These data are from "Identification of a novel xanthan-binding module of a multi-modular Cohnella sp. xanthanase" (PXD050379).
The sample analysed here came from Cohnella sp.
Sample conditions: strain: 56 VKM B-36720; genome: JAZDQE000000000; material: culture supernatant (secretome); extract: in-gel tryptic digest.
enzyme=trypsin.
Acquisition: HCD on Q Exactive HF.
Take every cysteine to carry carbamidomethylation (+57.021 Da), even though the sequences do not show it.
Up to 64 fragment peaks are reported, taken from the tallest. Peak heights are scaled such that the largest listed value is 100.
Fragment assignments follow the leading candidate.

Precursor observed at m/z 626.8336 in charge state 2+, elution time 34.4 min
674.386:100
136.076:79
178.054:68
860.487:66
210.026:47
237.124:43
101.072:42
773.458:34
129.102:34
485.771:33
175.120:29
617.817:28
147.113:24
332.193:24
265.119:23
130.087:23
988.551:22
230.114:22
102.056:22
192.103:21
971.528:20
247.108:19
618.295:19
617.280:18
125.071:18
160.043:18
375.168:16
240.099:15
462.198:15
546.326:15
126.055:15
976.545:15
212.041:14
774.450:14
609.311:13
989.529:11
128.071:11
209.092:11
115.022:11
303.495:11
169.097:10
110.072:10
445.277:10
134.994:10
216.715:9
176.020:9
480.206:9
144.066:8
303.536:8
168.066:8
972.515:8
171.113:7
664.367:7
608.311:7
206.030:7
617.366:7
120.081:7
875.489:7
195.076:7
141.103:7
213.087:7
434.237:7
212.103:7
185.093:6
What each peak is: 147.113: y1+ +K, 332.193: y3+ +GQ, 445.277: y4+ +L, 546.326: y5+ +T, 617.366: y6+ +A, 674.386: y7+ +G, 773.458: y8+ +V, 860.487: y9+ +S, 988.551: y10+ +Q, 265.119: b2+ +YT, 480.206: b4+ +QS, 129.102: y1-H2O+, 130.087: y1-NH3+, 971.528: y10-NH3+, 485.771: y10-H2O++, 247.108: b2-H2O+, 375.168: b3-H2O+, 462.198: b4-H2O+, 618.295: b6-H2O+, 237.124: a2+, 171.113: LG internal, 212.103: TQ-H2O internal, 230.114: TQ internal, 101.072: Q immonium, 136.076: Y immonium
Candidates:
* YTQSVGATLGQK 99%
PTMs: none
Molecular formula: C54H89N15O19
Precursor mass error: +5.4 ppm
Explained intensity: 56%
Bond coverage: 9 of 11
From protein: Protein translocase subunit SecD (secD, A0A3D9KMJ2)
Residues: 236-247
Neutral mass: 1251.653 Da
Order taken from the database: Y1-T2, G10-Q11